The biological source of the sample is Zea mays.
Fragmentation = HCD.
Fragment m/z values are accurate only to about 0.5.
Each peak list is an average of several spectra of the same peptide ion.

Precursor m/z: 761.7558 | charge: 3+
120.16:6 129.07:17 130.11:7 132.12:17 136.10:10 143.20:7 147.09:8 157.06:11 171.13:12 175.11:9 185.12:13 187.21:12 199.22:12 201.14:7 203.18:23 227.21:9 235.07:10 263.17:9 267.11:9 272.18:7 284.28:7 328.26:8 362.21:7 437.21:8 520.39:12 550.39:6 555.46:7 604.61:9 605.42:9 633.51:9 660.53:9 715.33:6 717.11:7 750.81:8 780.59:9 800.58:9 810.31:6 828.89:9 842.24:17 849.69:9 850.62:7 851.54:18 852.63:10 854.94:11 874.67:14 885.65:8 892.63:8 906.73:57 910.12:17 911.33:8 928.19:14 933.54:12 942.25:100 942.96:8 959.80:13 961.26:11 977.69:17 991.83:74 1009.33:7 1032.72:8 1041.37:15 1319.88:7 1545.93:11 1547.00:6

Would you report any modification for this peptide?
Yes, the peptide carries oxidation on M7.

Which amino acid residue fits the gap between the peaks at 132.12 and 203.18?
Gap of 71.06 observed, consistent with residue mass 71.04 for alanine (A).

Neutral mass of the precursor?
2282.246 Da, obtained as 3 × (m/z − 1.00728).

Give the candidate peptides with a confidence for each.
ILGVHIM[Oxidation]APNAGEIIHEAVVAL (99%)

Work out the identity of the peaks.
132.12 [y1]; 185.12 [y2-H2O]; 199.22 [a2]; 203.18 [y2]; 227.21 [b2]; 520.39 [b5]; 633.51 [b6]; 660.53 [b13²⁺]; 780.59 [b7]; 842.24 [b16²⁺]; 851.54 [y8 or b8]; 906.73 [b17²⁺]; 942.25 [b18²⁺]; 991.83 [b19²⁺]; 1041.37 [b20²⁺]; 1319.88 [b13]; 1545.93 [b15]; 1547.00 [b15 M+1]

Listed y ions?
y1 and y2.

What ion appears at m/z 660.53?
Peak m/z 660.53 -> b13²⁺: the first 13 residues (ILGVHIMAPNAGE), charge 2+.

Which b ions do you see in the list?
b2, b5, b6, b7, b13, b15, b16, b17, b18, b19 and b20.